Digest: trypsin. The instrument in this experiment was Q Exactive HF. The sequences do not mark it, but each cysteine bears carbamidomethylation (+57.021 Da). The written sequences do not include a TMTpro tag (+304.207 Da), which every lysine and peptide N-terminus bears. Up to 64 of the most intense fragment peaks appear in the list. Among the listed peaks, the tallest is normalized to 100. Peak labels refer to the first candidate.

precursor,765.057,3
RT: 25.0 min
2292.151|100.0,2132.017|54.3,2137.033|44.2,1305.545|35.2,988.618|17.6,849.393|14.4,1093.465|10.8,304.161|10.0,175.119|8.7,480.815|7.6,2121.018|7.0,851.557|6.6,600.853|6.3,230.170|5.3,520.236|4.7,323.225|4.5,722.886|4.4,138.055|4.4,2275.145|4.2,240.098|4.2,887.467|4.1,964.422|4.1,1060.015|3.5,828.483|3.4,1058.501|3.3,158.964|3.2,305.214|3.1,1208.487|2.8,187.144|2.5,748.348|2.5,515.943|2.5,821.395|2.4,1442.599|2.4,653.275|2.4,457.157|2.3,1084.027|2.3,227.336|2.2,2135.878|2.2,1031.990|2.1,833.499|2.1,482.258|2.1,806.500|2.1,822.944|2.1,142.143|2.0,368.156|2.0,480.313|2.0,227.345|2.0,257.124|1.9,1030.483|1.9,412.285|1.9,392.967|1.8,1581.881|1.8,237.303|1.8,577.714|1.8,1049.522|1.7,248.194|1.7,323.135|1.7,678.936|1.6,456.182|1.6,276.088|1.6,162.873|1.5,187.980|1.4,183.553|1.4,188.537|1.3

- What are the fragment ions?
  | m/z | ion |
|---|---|
| 175.119 | y1 |
| 304.161 | y2 |
| 305.214 | tag ion |
| 457.157 | internal-PDED |
| 520.236 | y4 |
| 600.853 | b5++ |
| 653.275 | y11++ |
| 722.886 | b7++ |
| 748.348 | y6 |
| 822.944 | b9++ |
| 849.393 | y7 |
| 851.557 | b2 |
| 887.467 | b10++ |
| 964.422 | y8 |
| 988.618 | b3 |
| 1060.015 | b13++ |
| 1093.465 | y9 |
| 1208.487 | y10 |
| 1305.545 | y11 |
| 1442.599 | y12 |

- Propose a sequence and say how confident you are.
  NKHPDEDTVESEER
Reliability: very strong
Alternative assignments: none

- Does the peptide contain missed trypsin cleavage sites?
  The missed-cleavage count is 1, with no cut after K2.